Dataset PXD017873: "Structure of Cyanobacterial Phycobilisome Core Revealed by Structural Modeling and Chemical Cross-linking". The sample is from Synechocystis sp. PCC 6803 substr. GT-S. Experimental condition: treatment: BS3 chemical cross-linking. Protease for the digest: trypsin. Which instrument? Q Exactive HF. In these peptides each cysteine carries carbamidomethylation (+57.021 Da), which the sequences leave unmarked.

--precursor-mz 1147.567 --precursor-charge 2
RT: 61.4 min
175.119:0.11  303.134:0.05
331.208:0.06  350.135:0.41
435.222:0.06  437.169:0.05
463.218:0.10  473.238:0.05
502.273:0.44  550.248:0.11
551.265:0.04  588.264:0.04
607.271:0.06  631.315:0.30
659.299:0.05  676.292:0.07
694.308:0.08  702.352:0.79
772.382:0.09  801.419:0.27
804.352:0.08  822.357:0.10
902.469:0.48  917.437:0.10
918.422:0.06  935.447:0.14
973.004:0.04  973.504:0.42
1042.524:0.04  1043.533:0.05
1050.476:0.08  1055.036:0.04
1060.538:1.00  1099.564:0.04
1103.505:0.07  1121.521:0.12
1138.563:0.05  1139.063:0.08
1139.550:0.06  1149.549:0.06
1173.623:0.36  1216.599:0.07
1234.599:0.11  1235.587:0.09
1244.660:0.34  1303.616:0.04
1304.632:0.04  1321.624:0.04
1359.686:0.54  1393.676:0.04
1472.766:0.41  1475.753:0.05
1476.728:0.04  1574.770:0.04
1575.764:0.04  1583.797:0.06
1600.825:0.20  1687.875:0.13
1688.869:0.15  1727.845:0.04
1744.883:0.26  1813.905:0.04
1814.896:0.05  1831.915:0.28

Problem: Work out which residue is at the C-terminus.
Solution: Arginine, written R.

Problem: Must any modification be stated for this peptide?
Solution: Yes; formylation on K21.

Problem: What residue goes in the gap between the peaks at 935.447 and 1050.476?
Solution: Delta = 115.029; match: aspartate (D) (residue mass 115.027).

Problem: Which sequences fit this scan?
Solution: GEYLSGSQLDALSATVAEGNK(fo)R (90%)

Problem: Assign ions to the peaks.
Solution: 175.119 (y1); 331.208 (y2); 350.135 (b3); 435.222 (a4); 463.218 (b4); 502.273 (y4); 550.248 (b5); 607.271 (b6); 631.315 (y5); 676.292 (b7-H2O); 694.308 (b7); 702.352 (y6); 801.419 (y7); 804.352 (b8-H2O); 822.357 (b8); 902.469 (y8); 917.437 (b9-H2O); 918.422 (b9-NH3); 935.447 (b9); 973.004 (y19++); 973.504 (y9); 1042.524 (y10-H2O); 1043.533 (y10-H2O M+1); 1050.476 (b10); 1060.538 (y10); 1103.505 (b11-H2O); 1121.521 (b11); 1138.563 (precursor-H2O++); 1139.063 (precursor-NH3++); 1173.623 (y11); 1234.599 (b12); 1244.660 (y12); 1303.616 (b13-H2O); 1321.624 (b13); 1359.686 (y13); 1472.766 (y14); 1574.770 (b16-H2O); 1575.764 (b16-NH3); 1583.797 (y15-NH3); 1600.825 (y15); 1687.875 (y16); 1688.869 (y16 M+1); 1727.845 (y17-NH3); 1744.883 (y17); 1813.905 (y18-H2O); 1814.896 (y18-NH3); 1831.915 (y18)

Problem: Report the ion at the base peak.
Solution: m/z 1060.538 is y10: the last 10 residues (SATVAEGNKR), charge 1+.

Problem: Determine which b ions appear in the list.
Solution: b3, b4, b5, b6, b7, b8, b9, b10, b11, b12 and b13.

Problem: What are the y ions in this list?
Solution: y1, y2, y4, y5, y6, y7, y8, y9, y10, y11, y12, y13, y14, y15, y16, y17, y18 and y19.

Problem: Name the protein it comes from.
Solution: C-phycocyanin beta subunit (cpcB, Q54714), residues 16 to 37.